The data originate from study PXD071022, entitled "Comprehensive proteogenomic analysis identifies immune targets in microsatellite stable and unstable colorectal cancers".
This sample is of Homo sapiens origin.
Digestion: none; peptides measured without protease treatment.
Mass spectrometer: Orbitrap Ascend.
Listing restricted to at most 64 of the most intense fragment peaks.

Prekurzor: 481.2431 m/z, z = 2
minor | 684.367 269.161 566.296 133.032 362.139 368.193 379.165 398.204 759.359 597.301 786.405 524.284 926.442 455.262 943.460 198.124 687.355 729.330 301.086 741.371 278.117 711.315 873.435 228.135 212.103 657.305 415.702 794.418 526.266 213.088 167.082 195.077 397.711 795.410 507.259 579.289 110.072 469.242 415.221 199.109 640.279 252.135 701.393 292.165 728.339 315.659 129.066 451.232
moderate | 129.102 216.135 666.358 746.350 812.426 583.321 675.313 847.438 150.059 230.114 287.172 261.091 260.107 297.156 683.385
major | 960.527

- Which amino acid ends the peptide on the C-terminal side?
  Methionine (M)

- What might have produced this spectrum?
  SKAPAQTQM
Est. probability: 99%

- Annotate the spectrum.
  y1 (150.06) | y2 (278.12) | y3 (379.17) | y6 (675.31) | y7 (746.35) | b2 (216.14) | b3 (287.17) | b5 (455.26) | b5^2 (228.14) | b6 (583.32) | b6^2 (292.17) | b7 (684.37) | b8 (812.43) | y2-H2O (260.11) | y2-NH3 (261.09) | y3-NH3 (362.14) | y6-H2O (657.31) | y7-H2O (728.34) | y7-NH3 (729.33) | b2-H2O (198.12) | b2-NH3 (199.11) | b3-H2O (269.16) | b6-NH3 (566.30) | b7-H2O (666.36) | b8-H2O (794.42) | b8-H2O^2 (397.71) | b8-NH3^2 (398.20) | int QT-H2O (212.10) | int QT (230.11) | int PAQ (297.16) | int APAQ (368.19) | int PAQTQ (526.27)